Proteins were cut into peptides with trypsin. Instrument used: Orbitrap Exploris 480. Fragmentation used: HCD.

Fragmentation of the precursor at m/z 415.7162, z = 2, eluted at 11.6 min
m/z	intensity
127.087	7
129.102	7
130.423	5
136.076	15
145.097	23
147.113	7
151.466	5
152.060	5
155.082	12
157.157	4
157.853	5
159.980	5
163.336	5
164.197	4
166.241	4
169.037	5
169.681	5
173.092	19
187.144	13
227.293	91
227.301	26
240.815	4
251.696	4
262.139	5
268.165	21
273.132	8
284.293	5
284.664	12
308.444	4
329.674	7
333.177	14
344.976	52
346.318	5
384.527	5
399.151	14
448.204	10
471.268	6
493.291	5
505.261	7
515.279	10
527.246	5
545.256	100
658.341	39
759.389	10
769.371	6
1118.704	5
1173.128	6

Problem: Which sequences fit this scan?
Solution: ATLPDADK, probability 0.99

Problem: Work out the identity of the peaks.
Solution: 129.102 y1-H2O | 145.097 a2 | 147.113 y1 | 155.082 b2-H2O | 173.092 b2 | 262.139 y2 | 268.165 b3-H2O | 273.132 y5++ | 329.674 y6++ | 333.177 y3 | 399.151 internal-PDAD | 448.204 y4 | 527.246 y5-H2O | 545.256 y5 | 658.341 y6 | 759.389 y7

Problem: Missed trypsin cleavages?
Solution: Missed cleavages: none.

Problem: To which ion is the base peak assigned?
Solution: Ion y5 is the peak at m/z 545.256: the last 5 residues (PDADK), charge 1+.

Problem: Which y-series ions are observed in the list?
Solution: y1, y2, y3, y4, y5, y6 and y7.

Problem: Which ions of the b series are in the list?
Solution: b2.